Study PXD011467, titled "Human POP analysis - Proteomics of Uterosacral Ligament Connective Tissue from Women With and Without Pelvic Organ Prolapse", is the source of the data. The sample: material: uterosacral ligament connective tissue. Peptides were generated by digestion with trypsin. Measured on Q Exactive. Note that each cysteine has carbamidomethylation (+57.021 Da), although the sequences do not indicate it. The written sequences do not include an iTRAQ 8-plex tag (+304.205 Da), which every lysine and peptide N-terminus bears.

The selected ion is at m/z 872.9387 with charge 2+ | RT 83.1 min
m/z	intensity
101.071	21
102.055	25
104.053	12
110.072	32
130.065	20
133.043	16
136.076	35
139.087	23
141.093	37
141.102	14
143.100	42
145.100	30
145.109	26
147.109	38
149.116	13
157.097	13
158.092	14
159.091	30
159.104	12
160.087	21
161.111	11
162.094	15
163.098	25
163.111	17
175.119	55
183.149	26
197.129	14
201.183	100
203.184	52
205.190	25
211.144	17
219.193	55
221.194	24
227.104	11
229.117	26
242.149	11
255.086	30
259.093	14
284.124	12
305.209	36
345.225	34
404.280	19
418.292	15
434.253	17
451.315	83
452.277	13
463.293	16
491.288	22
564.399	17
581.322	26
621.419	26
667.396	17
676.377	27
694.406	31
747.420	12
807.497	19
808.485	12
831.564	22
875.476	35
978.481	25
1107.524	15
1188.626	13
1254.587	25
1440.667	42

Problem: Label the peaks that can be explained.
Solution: 102.055 (immonium E), 158.092 (y1-NH3), 159.091 (immonium W), 175.119 (y1), 345.225 (y3), 463.293 (a1), 491.288 (b1), 978.481 (y8), 1107.524 (y9), 1254.587 (y10)

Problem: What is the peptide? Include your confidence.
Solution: WFEGFNWEGLR 0.99

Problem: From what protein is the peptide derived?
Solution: cGMP-dependent protein kinase 1 (PRKG1, Q13976), residues 618 to 628.

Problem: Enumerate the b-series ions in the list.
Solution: b1.

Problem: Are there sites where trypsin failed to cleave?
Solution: Missed sites: 0.